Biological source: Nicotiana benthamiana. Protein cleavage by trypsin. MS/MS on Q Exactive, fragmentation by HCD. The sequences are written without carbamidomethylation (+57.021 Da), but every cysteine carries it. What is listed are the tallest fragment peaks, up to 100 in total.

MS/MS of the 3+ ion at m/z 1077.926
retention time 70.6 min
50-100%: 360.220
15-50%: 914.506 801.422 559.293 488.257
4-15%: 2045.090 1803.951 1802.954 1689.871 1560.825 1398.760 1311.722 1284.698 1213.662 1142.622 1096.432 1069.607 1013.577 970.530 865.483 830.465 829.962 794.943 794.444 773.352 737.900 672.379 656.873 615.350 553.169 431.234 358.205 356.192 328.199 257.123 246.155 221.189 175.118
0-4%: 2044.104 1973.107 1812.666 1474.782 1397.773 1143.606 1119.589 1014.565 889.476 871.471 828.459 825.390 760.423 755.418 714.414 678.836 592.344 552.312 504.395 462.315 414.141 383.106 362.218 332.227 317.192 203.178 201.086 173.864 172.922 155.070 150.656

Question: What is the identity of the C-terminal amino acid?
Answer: Arginine, written R.

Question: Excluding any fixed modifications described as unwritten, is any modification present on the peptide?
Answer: No, none to report.

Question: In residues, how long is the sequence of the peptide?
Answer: Residue count: 31.

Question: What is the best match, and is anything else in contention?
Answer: QRLGSGSPIYLSAVLEYLAAEVLELAGNAAR
ID confidence: highly likely, 90%

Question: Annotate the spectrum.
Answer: 175.118 is y_1+, 246.155 is y_2+, 257.123 is internal NAA, 317.192 is y_3+, 356.192 is internal LAGN, 431.234 is y_4+, 488.257 is y_5+, 559.293 is y_6+, 672.379 is y_7+, 801.422 is y_8+, 914.506 is y_9+, 1013.577 is y_10+, 1142.622 is y_11+, 1213.662 is y_12+, 1284.698 is y_13+, 1397.773 is y_14+, 1560.825 is y_15+, 1689.871 is y_16+, 1802.954 is y_17+, 1803.951 is y_17+ iso1, 1973.107 is y_19+